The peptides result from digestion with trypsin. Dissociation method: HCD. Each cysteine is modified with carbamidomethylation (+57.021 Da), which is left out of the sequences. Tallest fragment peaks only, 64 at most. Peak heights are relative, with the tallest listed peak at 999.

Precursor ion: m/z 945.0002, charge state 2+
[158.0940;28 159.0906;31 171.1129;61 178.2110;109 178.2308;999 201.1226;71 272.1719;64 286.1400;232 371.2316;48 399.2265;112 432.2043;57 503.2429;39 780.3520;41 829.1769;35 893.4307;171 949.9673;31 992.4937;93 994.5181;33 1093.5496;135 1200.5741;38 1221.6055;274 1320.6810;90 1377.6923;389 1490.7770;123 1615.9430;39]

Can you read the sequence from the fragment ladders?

With m/z 945.0002 and charge 2+, the precursor has a neutral mass of 1887.986 Da.

Beginning at water plus a proton (19.018), read the y ions from the C-terminus:
y2 272.1719: +253.1541 = a gap consistent with P + R
y3 432.2043: +160.0324 = C(+57.02)
y4 503.2429: +71.0386 = A
y6 780.3520: +277.1091 = a gap consistent with N + Y
y7 893.4307: +113.0787 = L/I
y8 992.4937: +99.0630 = V
y9 1093.5496: +101.0559 = T
y10 1221.6055: +128.0559 = Q
y11 1320.6810: +99.0755 = V
y12 1377.6923: +57.0113 = G
y13 1490.7770: +113.0847 = L/I
Difference between MH+ and the last y ion: 398.22 = residues left unassigned

b ions: N-terminus first, starting mass one proton (1.007):
b2 171.1129: +170.1056 = a gap consistent with A + V, or G + L/I
b3 286.1400: +115.0271 = D
b4 399.2265: +113.0865 = L/I

Sequence with mass gaps: <170.1056>DLLGVQTVL<277.1091>AC<253.1541>. Each L may be isoleucine.

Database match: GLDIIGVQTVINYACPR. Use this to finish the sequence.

170.1056 Da is GL, whose residues add up to 170.106.
277.1091 Da is NY, whose residues add up to 277.106.
253.1541 Da is PR, whose residues add up to 253.154.
The whole peptide comes to 1887.988 Da, against 1887.986 measured.

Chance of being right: 99%
Explained peaks: 1377.6923 (y12), 1221.6055 (y10), 286.1400 (b3), 893.4307 (y7), 1093.5496 (y9), 1490.7770 (y13), 399.2265 (b4), 992.4937 (y8), 1320.6810 (y11), 201.1226 (int(TV)), 272.1719 (y2), 171.1129 (b2), 432.2043 (y3), 371.2316 (a4), 780.3520 (y6), 503.2429 (y4), 158.0940 (y1-17)